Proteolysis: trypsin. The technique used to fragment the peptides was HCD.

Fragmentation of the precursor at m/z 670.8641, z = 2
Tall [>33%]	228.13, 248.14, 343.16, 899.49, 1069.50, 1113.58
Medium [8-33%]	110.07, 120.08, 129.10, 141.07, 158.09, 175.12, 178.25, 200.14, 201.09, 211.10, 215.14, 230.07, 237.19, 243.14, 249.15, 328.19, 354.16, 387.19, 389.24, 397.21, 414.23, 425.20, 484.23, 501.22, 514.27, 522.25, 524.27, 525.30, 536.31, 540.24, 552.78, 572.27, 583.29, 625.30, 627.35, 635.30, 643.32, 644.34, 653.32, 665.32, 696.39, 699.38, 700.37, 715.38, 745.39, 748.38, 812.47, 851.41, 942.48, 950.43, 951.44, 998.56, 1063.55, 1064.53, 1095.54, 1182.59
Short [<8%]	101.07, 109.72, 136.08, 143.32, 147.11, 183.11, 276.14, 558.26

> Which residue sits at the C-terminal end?
Arginine (R).

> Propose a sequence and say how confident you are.
LNDVSLYFLTR
Estimated confidence: secure, 99%

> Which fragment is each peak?
imm. F at 120.08, imm. Y at 136.08, y1-NH3 at 158.09, y1 at 175.12, a2 at 200.14, b2-NH3 at 211.10, b2 at 228.13, b3 at 343.16, b4-NH3 at 425.20, y4 at 536.31, y5 at 699.38, y6 at 812.47, y7 at 899.49, y8 at 998.56, y9 at 1113.58

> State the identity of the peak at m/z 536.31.
Peak at m/z 536.31, assigned y4: the last 4 residues (FLTR), charge 1+.

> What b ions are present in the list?
b2 and b3.

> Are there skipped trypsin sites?
No, none.